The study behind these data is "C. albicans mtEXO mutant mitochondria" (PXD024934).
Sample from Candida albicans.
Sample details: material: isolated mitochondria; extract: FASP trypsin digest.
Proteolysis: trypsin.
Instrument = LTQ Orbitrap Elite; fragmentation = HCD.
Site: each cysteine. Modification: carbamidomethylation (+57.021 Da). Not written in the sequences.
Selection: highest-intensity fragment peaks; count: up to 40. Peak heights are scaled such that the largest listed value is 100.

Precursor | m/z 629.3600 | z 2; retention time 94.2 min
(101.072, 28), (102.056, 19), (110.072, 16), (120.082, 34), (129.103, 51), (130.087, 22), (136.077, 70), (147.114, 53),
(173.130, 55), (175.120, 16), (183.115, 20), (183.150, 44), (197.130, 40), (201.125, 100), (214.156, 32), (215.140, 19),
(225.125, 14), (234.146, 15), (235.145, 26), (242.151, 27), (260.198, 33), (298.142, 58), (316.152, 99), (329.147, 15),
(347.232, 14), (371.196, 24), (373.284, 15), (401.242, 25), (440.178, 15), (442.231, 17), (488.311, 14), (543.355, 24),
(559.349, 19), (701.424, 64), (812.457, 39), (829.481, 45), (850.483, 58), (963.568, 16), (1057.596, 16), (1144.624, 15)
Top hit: LSDIQAAADIIK
Assignment confidence: 99%
Close rivals: none close
Precursor error: +6.2 ppm; Cleavages seen: 10 of 11; Protein: Homoaconitase, mitochondrial (LYS4, Q5A644); Position in protein: 342-353; Organism: Candida albicans
Fragment annotation:
147.114: y1
260.198: y2
373.284: y3
488.311: y4
559.349: y5
701.424: y7
829.481: y8
1057.596: y10
1144.624: y11
201.125: b2
316.152: b3
129.103: y1-H2O
130.087: y1-NH3
812.457: y8-NH3
183.115: b2-H2O
298.142: b3-H2O
173.130: a2
214.156: IQ-CO internal
242.151: IQ internal
329.147: AAAD internal
371.196: AADI internal
101.072: immonium Q